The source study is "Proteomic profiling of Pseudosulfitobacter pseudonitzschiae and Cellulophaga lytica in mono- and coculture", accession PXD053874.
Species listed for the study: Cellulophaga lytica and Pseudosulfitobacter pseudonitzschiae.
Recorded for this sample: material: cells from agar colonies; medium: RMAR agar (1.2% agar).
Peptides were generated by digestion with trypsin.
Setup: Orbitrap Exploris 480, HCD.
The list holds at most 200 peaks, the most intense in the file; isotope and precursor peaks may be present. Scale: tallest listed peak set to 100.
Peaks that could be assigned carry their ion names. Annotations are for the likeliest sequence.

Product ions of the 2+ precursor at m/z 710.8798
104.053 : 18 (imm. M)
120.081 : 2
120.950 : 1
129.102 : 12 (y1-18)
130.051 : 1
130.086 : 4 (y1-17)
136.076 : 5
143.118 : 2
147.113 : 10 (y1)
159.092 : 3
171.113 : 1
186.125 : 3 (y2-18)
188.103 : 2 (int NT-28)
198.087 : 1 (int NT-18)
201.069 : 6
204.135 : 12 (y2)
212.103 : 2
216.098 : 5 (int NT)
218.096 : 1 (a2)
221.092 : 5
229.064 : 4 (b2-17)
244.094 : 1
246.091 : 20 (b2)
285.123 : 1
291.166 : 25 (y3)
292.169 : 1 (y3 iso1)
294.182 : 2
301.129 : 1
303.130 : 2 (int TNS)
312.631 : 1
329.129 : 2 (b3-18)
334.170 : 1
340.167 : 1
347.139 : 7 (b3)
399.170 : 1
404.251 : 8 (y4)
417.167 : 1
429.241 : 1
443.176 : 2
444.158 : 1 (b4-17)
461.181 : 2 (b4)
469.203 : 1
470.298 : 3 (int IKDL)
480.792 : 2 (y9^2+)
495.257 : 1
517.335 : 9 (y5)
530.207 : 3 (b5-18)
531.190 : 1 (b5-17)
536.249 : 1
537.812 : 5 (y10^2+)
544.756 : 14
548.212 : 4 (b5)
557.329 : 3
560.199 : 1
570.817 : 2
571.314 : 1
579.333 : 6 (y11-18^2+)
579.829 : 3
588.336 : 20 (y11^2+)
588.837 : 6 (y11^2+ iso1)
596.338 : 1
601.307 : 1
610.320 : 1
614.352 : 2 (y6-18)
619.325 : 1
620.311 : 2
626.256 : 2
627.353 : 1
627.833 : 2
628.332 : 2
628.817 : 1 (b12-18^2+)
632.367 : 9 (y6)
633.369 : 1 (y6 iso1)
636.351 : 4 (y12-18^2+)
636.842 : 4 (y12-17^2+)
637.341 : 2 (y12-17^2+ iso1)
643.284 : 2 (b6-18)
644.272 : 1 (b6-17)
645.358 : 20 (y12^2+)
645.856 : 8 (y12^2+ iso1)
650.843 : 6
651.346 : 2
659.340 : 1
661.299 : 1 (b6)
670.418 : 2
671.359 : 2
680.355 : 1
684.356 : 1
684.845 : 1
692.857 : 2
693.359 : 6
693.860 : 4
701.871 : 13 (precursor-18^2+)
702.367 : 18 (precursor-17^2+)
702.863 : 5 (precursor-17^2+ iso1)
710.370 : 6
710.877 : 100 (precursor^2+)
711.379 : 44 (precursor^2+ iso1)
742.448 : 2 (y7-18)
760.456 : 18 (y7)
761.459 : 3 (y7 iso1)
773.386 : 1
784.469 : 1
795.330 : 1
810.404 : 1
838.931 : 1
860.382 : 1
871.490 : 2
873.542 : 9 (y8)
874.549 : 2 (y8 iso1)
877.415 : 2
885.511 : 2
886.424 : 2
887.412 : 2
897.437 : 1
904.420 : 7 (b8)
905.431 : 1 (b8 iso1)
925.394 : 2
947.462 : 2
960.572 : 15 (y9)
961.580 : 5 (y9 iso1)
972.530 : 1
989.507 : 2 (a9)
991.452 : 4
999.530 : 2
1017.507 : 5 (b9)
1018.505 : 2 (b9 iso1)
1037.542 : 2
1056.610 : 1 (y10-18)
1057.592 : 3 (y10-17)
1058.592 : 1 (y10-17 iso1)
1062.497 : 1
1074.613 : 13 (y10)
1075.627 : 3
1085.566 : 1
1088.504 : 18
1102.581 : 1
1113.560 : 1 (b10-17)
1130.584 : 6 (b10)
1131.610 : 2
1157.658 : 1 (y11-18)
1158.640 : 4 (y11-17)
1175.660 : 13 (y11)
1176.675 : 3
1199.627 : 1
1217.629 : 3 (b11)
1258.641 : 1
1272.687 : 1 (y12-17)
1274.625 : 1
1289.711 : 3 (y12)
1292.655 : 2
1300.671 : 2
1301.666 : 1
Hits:
1. MNTNSIKDLLSGK (firm, 99%)
Mods: none | Chemical formula: C59H105N17O21S | Error: +4.1 ppm | Explained intensity: 75% | Backbone bonds with an ion: 12 of 12 | Protein match: Asparagine--tRNA ligase (asnS, F0RC22) | Location: 1-13 | Order not fixed by the main ion series: none
Likely interfering peptide: YGLPNQEYYFK (2+, m/z 711.34): b2 221.092, y2 294.182, y4 620.311, y6 877.415, y7 991.452, y8 1088.504